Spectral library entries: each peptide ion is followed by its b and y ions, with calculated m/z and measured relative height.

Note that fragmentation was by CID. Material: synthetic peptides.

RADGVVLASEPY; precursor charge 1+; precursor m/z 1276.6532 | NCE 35
1. 400.194,7 b4
2. 408.177,1 y3
3. 495.209,1 y4
4. 499.262,14 b5
5. 566.246,2 y5
6. 598.331,31 b6
7. 679.330,4 y6
8. 711.415,49 b7
9. 778.398,2 y7
10. 782.452,67 b8
11. 869.484,120 b9
12. 877.467,1 y8
13. 934.488,8 y9
14. 998.527,999 b10
15. 1049.515,2 y10
16. 1095.579,62 b11
17. 1120.552,2 y11

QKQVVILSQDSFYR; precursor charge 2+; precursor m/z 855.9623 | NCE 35
1. 257.161,20 b2
2. 338.182,54 y2
3. 385.219,78 b3
4. 405.266,18 b7++
5. 451.704,15 y7++
6. 484.288,103 b4
7. 485.251,91 y3
8. 508.246,39 y8++
9. 570.325,26 b10++
10. 572.283,359 y4
11. 583.356,89 b5
12. 613.841,24 b11++
13. 614.322,24 y10++
14. 663.856,19 y11++
15. 687.310,261 y5
16. 687.375,261 b12++
17. 696.440,131 b6
18. 768.906,36 b13++
19. 809.524,226 b7
20. 815.368,320 y6
21. 896.556,77 b8
22. 902.400,999 y7
23. 1015.484,814 y8
24. 1024.615,58 b9
25. 1128.568,922 y9
26. 1139.642,164 b10
27. 1226.674,68 b11
28. 1227.637,516 y10
29. 1326.705,265 y11
30. 1373.742,39 b12
31. 1454.764,361 y12
32. 1536.806,86 b13

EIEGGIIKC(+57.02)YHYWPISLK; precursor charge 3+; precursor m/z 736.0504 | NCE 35
1. 243.134,35 b2
2. 260.197,14 y2
3. 347.229,55 y3
4. 372.177,11 b3
5. 372.226,11 y6++
6. 429.198,15 b4
7. 453.758,6 y7++
8. 460.313,18 y4
9. 486.219,26 b5
10. 500.760,5 b9++
11. 522.287,92 y8++
12. 557.366,195 y5
13. 582.292,32 b10++
14. 599.304,46 b6
15. 603.819,21 y9++
16. 650.821,180 b11++
17. 683.834,164 y10++
18. 712.388,27 b7
19. 743.445,202 y6
20. 747.882,59 y11++
21. 804.424,442 y12++
22. 825.393,73 b13++
23. 840.483,12 b8
24. 860.966,125 y13++
25. 889.477,163 y14++
26. 906.508,350 y7
27. 917.987,704 y15++
28. 930.461,62 b15++
29. 973.977,159 b16++
30. 982.509,999 y16++
31. 1000.513,22 b9
32. 1030.519,56 b17++
33. 1039.051,37 y17++
34. 1043.567,79 y8
35. 1163.577,32 b10
36. 1206.631,15 y9
37. 1300.635,4 b11
38. 1366.661,25 y10
39. 1463.699,11 b12
40. 1494.756,7 y11
41. 1649.778,7 b13

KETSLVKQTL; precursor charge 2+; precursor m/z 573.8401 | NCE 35
1. 233.150,63 y2
2. 258.145,42 b2
3. 280.158,9 b5++
4. 329.692,25 b6++
5. 351.231,5 y6++
6. 359.193,23 b3
7. 361.208,156 y3
8. 393.740,71 b7++
9. 394.747,6 y7++
10. 445.271,22 y8++
11. 446.225,18 b4
12. 457.769,79 b8++
13. 489.303,225 y4
14. 508.293,999 b9++
15. 509.793,31 y9++
16. 559.309,74 b5
17. 588.372,86 y5
18. 658.377,312 b6
19. 701.456,22 y6
20. 786.472,554 b7
21. 788.488,45 y7
22. 889.535,107 y8
23. 914.531,58 b8
24. 1015.578,49 b9
25. 1018.578,95 y9

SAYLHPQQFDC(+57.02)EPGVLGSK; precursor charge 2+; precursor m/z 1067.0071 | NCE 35
1. 322.140,12 b3
2. 404.250,76 y4
3. 435.224,29 b4
4. 503.319,16 y5
5. 531.250,10 y10++
6. 536.764,2 b9++
7. 560.340,28 y6
8. 572.283,237 b5
9. 594.278,17 b10++
10. 657.393,350 y7
11. 669.336,32 b6
12. 674.293,3 b11++
13. 781.369,116 y14++
14. 786.436,45 y8
15. 787.341,29 b13++
16. 797.394,55 b7
17. 849.899,170 y15++
18. 865.386,72 b15++
19. 906.441,112 y16++
20. 925.453,56 b8
21. 946.466,283 y9
22. 950.438,38 b17++
23. 987.973,62 y17++
24. 1023.491,154 y18++
25. 1072.521,13 b9
26. 1187.548,255 b10
27. 1208.562,84 y11
28. 1336.620,42 y12
29. 1347.579,41 b11
30. 1464.679,29 y13
31. 1476.621,309 b12
32. 1561.732,999 y14
33. 1573.674,23 b13
34. 1630.695,7 b14
35. 1698.790,52 y15
36. 1729.764,72 b15
37. 1811.875,5 y16
38. 1842.848,49 b16
39. 1899.869,19 b17
40. 1986.901,5 b18